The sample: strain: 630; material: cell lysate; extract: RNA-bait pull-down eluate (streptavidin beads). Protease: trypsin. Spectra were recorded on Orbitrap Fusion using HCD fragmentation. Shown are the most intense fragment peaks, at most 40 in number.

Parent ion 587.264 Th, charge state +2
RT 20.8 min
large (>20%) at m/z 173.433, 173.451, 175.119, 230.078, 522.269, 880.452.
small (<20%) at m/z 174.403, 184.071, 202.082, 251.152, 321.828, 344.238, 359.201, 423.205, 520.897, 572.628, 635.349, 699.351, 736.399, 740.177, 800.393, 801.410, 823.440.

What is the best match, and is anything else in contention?
#1 NDGSTLYM(ox)TR | firm

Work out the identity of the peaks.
[(175.119, "y_1"), (202.082, "a_2"), (230.078, "b_2"), (423.205, "y_3"), (522.269, "y_4-CH4SO"), (635.349, "y_5-CH4SO"), (699.351, "y_5"), (736.399, "y_6-CH4SO"), (800.393, "y_6"), (880.452, "y_8-CH4SO")]

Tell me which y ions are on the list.
y1, y3, y5 and y6.

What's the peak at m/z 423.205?
m/z 423.205: y_3, the last 3 residues (MTR), charge 1+.